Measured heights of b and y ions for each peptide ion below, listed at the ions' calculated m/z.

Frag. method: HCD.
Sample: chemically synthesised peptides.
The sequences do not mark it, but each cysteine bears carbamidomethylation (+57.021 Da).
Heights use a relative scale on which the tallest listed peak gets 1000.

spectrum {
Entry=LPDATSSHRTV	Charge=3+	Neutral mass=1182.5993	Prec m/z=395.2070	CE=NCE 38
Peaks
- 110.071 : 241 "H immonium"
- 118.086 : 37 "y_1"
- 211.144 : 30 "b_2"
- 219.134 : 36 "y_2"
- 256.651 : 134 "y_4++"
- 300.167 : 151 "y_5++"
- 343.683 : 129 "y_6++"
- 375.235 : 314 "y_3"
- 394.206 : 167 "y_7++"
- 429.725 : 39 "y_8++"
- 483.244 : 46 "b_9++"
- 487.239 : 64 "y_9++"
- 512.294 : 490 "y_4"
- 599.326 : 626 "y_5"
- 686.358 : 1000 "y_6"
- 787.406 : 673 "y_7"
- 858.443 : 461 "y_8"
- 973.470 : 446 "y_9"
}

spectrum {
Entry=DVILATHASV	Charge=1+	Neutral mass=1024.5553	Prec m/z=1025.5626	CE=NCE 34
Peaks
- 118.086 : 5 "y_1"
- 215.103 : 414 "b_2"
- 276.155 : 16 "y_3"
- 328.187 : 1000 "b_3"
- 413.214 : 758 "y_4"
- 441.271 : 502 "b_4"
- 512.308 : 347 "b_5"
- 514.262 : 376 "y_5"
- 585.299 : 165 "y_6"
- 613.356 : 232 "b_6"
- 698.383 : 122 "y_7"
- 750.414 : 282 "b_7"
- 811.467 : 42 "y_8"
- 821.452 : 348 "b_8"
- 908.484 : 121 "b_9"
}

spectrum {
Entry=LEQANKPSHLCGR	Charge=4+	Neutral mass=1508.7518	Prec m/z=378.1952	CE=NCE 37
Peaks
- 175.119 : 150 "y_1"
- 196.589 : 5 "y_3++"
- 232.140 : 158 "y_2"
- 253.131 : 27 "y_4++"
- 276.138 : 11 "y_7+++"
- 321.661 : 458 "y_5++"
- 365.177 : 227 "y_6++"
- 371.193 : 19 "b_3"
- 392.171 : 827 "y_3"
- 413.703 : 329 "y_7++"
- 442.230 : 8 "b_4"
- 477.751 : 105 "y_8++"
- 505.255 : 1000 "y_4"
- 534.772 : 12 "y_9++"
- 570.291 : 15 "y_10++"
- 639.817 : 7 "b_11++"
- 642.314 : 276 "y_5"
- 729.346 : 430 "y_6"
- 826.399 : 817 "y_7"
- 954.494 : 16 "y_8"
- 1068.537 : 7 "y_9"
}

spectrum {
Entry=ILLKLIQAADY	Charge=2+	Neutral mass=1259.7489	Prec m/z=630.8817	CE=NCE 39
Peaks
- 182.081 : 1000 "y_1"
- 227.175 : 807 "b_2"
- 297.108 : 709 "y_2"
- 340.259 : 229 "b_3"
- 347.765 : 7 "b_6++"
- 411.794 : 33 "b_7++"
- 439.182 : 16 "y_4"
- 447.313 : 16 "b_8++"
- 468.354 : 281 "b_4"
- 567.241 : 23 "y_5"
- 581.438 : 356 "b_5"
- 680.325 : 6 "y_6"
- 694.523 : 130 "b_6"
- 822.581 : 66 "b_7"
- 893.618 : 51 "b_8"
- 921.504 : 20 "y_8"
- 964.655 : 10 "b_9"
- 1034.588 : 27 "y_9"
- 1079.682 : 12 "b_10"
- 1147.672 : 5 "y_10"
}

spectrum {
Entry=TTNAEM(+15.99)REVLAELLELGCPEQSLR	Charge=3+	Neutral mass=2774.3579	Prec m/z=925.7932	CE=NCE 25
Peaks
- 175.119 : 68 "y_1"
- 288.203 : 23 "y_2"
- 375.235 : 71 "y_3"
- 445.213 : 22 "y_7++"
- 503.294 : 27 "y_4"
- 530.266 : 26 "y_9++"
- 581.282 : 58 "b_10++"
- 616.801 : 97 "b_11++"
- 681.322 : 611 "b_12++"
- 729.389 : 491 "y_6"
- 737.864 : 461 "b_13++"
- 772.393 : 29 "y_13++"
- 794.406 : 220 "b_14++"
- 858.927 : 320 "b_15++"
- 889.420 : 388 "y_7"
- 915.469 : 71 "b_16++"
- 943.980 : 46 "b_17++"
- 946.441 : 1000 "y_8"
- 1048.473 : 66 "b_9"
- 1059.525 : 263 "y_9"
- 1161.557 : 77 "b_10"
- 1188.568 : 233 "y_10"
- 1232.594 : 63 "b_11"
- 1301.652 : 77 "y_11"
- 1361.637 : 82 "b_12"
- 1474.721 : 49 "b_13"
- 1587.805 : 43 "b_14"
}

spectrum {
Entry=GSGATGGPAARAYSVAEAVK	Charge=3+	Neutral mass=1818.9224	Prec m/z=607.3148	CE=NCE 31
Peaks
- 145.061 : 134 "b_2"
- 147.113 : 209 "y_1"
- 202.082 : 55 "b_3"
- 246.181 : 78 "y_2"
- 273.119 : 135 "b_4"
- 317.218 : 82 "y_3"
- 374.167 : 53 "b_5"
- 446.261 : 90 "y_4"
- 517.298 : 80 "y_5"
- 582.822 : 34 "y_11++"
- 618.341 : 41 "y_12++"
- 652.323 : 23 "b_15++"
- 666.867 : 220 "y_13++"
- 695.378 : 253 "y_14++"
- 703.398 : 28 "y_7"
- 723.889 : 959 "y_15++"
- 774.412 : 1000 "y_16++"
- 809.931 : 90 "y_17++"
- 838.442 : 139 "y_18++"
}